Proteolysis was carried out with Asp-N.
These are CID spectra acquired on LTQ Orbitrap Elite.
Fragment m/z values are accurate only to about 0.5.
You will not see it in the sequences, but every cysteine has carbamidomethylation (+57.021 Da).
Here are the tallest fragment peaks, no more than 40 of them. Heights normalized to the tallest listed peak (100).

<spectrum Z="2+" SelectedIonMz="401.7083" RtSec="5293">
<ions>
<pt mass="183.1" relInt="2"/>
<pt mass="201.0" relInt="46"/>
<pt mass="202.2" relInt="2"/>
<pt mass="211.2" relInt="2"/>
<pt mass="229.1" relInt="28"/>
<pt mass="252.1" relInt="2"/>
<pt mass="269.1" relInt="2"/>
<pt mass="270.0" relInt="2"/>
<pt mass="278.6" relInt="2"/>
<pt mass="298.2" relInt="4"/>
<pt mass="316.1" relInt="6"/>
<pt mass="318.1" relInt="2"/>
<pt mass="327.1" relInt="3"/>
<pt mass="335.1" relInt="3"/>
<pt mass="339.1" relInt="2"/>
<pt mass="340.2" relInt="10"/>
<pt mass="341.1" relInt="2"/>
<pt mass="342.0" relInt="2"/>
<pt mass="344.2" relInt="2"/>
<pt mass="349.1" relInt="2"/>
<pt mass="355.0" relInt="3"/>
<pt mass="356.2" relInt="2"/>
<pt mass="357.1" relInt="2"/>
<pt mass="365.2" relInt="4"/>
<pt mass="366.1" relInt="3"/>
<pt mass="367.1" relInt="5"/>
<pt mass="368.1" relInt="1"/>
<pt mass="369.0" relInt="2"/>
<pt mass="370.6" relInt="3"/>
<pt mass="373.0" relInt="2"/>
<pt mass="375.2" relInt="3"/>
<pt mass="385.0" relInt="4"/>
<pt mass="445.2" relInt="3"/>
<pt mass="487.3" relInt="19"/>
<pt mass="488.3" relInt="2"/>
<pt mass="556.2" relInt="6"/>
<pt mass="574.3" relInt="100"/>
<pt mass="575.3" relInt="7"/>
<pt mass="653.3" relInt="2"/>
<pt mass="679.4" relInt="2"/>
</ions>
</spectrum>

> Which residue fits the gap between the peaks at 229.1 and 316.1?
The observed gap, 87.0, agrees with the residue mass of serine (S), 87.0.

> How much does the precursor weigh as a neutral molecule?
801.402 Da, i.e. (m/z − 1.00728) × 2.

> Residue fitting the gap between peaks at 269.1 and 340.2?
Gap of 71.1 observed, consistent with residue mass 71.0 for alanine (A).

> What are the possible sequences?
DLSFAHL, probability 99%

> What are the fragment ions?
269.1: y(2), 340.2: y(3), 487.3: y(4), 574.3: y(5), 229.1: b(2), 316.1: b(3), 556.2: y(5)-H2O, 211.2: b(2)-H2O, 298.2: b(3)-H2O, 445.2: b(4)-H2O, 653.3: b(6)-H2O, 201.0: a(2), 488.3: y(4) isotope, 575.3: y(5) isotope

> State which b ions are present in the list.
b2 and b3.

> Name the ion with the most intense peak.
That peak, m/z 574.3, is y(5): the last 5 residues (SFAHL), charge 1+.